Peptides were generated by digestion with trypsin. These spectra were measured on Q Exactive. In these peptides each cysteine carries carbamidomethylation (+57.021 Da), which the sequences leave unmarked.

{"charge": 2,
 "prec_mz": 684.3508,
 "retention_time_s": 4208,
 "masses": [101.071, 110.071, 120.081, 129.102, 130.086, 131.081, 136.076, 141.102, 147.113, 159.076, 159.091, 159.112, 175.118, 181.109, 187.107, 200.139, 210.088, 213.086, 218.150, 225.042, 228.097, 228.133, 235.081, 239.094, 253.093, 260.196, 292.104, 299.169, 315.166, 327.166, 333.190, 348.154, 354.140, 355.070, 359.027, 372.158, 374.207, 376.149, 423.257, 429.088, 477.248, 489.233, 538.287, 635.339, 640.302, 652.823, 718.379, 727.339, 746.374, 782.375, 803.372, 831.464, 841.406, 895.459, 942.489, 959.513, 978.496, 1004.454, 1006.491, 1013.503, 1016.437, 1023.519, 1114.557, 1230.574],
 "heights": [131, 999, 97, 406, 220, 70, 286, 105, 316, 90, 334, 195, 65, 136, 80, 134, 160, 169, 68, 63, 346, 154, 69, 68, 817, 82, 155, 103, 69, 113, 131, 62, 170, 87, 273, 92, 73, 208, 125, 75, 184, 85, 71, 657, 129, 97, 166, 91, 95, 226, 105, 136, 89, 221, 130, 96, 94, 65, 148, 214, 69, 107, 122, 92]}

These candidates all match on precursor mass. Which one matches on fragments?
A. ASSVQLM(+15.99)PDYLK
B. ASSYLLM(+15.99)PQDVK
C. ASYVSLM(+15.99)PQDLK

Option A.

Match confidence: 99%
Peak labels: 101.07 imm. Q, 129.10 y1-H2O, 130.09 y1-NH3, 131.08 a2, 136.08 imm. Y, 147.11 y1, 159.08 b2, 228.10 b3-H2O, 260.20 y2, 315.17 SVQ internal, 327.17 b4-H2O, 376.15 PDY internal, 423.26 y3, 489.23 PDYL internal, 538.29 y4, 635.34 y5, 718.38 y6-CH4SO, 782.38 y6, 831.46 y7-CH4SO, 895.46 y7, 959.51 y8-CH4SO, 1006.49 y8-NH3, 1023.52 y8